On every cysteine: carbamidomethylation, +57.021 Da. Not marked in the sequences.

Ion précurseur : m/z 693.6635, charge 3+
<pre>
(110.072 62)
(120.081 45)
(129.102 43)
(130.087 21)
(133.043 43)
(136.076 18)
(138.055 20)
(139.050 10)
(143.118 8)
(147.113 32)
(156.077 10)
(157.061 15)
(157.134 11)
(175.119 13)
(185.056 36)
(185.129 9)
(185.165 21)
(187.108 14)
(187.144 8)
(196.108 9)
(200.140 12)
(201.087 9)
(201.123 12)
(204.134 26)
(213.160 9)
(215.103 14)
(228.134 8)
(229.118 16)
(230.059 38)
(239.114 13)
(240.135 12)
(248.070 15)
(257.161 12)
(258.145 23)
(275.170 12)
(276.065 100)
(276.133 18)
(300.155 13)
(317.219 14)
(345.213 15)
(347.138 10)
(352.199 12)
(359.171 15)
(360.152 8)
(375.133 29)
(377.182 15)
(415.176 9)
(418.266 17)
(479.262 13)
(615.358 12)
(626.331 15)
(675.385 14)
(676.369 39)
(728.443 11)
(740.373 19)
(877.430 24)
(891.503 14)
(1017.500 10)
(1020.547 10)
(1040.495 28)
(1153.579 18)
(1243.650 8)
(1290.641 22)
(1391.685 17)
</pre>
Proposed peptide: CDVEAITHLYHNFGFQK [very strong]
Molecular formula: C94H135N25O27S
Calculated mass: 2077.9680 Da
Matched intensity: 63%
Order not fixed by the main ion series: C1-D2, E4-I6, G14-F15
What each peak is:
<pre>
(110.072 62) [immonium H]
(120.081 45) [immonium F]
(129.102 43) [y1-H2O]
(130.087 21) [y1-NH3]
(133.043 43) [a1]
(136.076 18) [immonium Y]
(138.055 20) [unassigned]
(139.050 10) [unassigned]
(143.118 8) [unassigned]
(147.113 32) [y1]
(156.077 10) [unassigned]
(157.061 15) [unassigned]
(157.134 11) [int AI-CO]
(175.119 13) [unassigned]
(185.056 36) [unassigned]
(185.129 9) [int AI]
(185.165 21) [unassigned]
(187.108 14) [int DV-CO]
(187.144 8) [unassigned]
(196.108 9) [unassigned]
(200.140 12) [unassigned]
(201.087 9) [int EA]
(201.123 12) [int VE-CO]
(204.134 26) [unassigned]
(213.160 9) [unassigned]
(215.103 14) [int DV]
(228.134 8) [unassigned]
(229.118 16) [int VE]
(230.059 38) [unassigned]
(239.114 13) [int TH]
(240.135 12) [y4²⁺]
(248.070 15) [a2]
(257.161 12) [y2-H2O]
(258.145 23) [y2-NH3]
(275.170 12) [y2]
(276.065 100) [b2]
(276.133 18) [int FQ]
(300.155 13) [int VEA]
(317.219 14) [unassigned]
(345.213 15) [unassigned]
(347.138 10) [a3]
(352.199 12) [int ITH]
(359.171 15) [unassigned]
(360.152 8) [unassigned]
(375.133 29) [b3]
(377.182 15) [unassigned]
(415.176 9) [unassigned]
(418.266 17) [unassigned]
(479.262 13) [y4]
(615.358 12) [unassigned]
(626.331 15) [y5]
(675.385 14) [unassigned]
(676.369 39) [unassigned]
(728.443 11) [unassigned]
(740.373 19) [y6]
(877.430 24) [y7]
(891.503 14) [unassigned]
(1017.500 10) [unassigned]
(1020.547 10) [unassigned]
(1040.495 28) [y8]
(1153.579 18) [y9]
(1243.650 8) [unassigned]
(1290.641 22) [y10]
(1391.685 17) [y11]
</pre>

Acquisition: Species listed for the study: Spodoptera frugiperda and Trichoplusia ni. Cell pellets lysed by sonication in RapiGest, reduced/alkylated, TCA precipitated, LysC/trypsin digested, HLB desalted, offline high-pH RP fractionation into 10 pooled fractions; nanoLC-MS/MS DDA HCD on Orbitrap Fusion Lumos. Conditions of this sample: strain: Sf21; material: cells; extract: tryptic peptides, high pH reversed-phase prefractionated; method: MaxQuant Andromeda peak list, HCD FTMS. Cleaved with trypsin. Multiply charged fragments may be listed at their singly charged m/z, since the data were charge-deconvoluted.